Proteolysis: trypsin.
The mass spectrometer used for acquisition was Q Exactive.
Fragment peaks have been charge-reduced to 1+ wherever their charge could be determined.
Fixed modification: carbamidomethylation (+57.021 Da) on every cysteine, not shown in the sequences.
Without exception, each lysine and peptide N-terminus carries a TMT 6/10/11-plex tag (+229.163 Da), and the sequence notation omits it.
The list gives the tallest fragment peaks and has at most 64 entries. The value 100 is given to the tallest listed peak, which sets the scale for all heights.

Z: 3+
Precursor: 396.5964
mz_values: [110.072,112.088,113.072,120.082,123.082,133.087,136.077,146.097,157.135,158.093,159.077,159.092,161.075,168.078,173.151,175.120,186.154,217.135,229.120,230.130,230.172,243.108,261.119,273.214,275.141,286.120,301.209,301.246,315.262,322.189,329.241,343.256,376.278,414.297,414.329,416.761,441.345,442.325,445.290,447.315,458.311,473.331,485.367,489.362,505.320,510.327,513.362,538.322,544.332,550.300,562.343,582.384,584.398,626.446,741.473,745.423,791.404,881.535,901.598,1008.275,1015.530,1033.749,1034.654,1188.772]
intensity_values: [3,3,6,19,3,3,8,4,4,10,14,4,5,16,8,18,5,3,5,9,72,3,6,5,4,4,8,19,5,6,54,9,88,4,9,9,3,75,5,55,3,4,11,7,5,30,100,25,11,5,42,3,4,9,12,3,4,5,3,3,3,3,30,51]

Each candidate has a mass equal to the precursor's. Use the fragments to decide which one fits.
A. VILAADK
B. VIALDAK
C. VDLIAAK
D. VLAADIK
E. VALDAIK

B, namely VIALDAK. Series b and y, matched ions: 5 for A, 8 for B, 4 for C, 6 for D and 4 for E.

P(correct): 0.99
Identified fragments: 229.120 [internal-LD] | 230.172 [tag ion] | 301.246 [a1] | 329.241 [b1] | 376.278 [y1] | 414.329 [a2] | 442.325 [b2] | 447.315 [y2] | 485.367 [a3] | 513.362 [b3] | 544.332 [y3-H2O] | 562.343 [y3] | 626.446 [b4] | 741.473 [b5]